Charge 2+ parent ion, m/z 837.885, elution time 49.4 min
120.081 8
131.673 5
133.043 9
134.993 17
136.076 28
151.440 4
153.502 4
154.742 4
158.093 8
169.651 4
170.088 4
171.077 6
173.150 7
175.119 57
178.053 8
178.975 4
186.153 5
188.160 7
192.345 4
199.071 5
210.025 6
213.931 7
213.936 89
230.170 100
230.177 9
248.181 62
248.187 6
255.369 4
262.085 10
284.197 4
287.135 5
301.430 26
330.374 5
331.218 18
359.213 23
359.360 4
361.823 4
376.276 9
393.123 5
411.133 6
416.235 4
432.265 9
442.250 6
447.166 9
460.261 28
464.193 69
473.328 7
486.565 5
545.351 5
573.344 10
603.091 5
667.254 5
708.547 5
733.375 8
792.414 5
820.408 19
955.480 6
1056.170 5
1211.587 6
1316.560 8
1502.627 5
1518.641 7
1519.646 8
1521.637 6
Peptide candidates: {"(+229.16)-ETIC(+57.02)SYLDC(+57.02)ER": "99%"}
PTMs: a TMT 6/10/11-plex tag on the N-terminus, carbamidomethylation on C4 and carbamidomethylation on C9; Elemental formula: C66[13C]4H112N17[15N]O25S2; Calculated monoisotopic mass: 1673.7592 Da; Bond coverage: 7 of 10; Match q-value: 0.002; Species: Mus musculus; Residues whose order the peaks leave open: Y6-D8, C9-E10
Identified fragments: cleaved tag = 230.170 | y(3) = 464.193 | y(1) = 175.119 | Y immonium = 136.076 | b(2) = 460.261 | b(1) = 359.213 | b(5) = 820.408 | a(1) = 331.218 | b(3) = 573.344 | a(2) = 432.265 | y(3)-17 = 447.166 | C(cam) immonium = 133.043 | b(4) = 733.375 | y(1)-17 = 158.093 | y(10) = 1316.560 | int C(+57.02)SY = 411.133 | b(8) = 1211.587 | b(2)-18 = 442.250 | y(2)-17 = 287.135 | a(5) = 792.414 | int C(+57.02)SY-18 = 393.123 | a(3) = 545.351

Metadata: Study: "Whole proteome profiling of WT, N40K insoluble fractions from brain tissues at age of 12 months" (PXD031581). Organism(s): Mus musculus. Proteins were cut into peptides with trypsin. Fragment spectra were generated by HCD and measured on Q Exactive HF.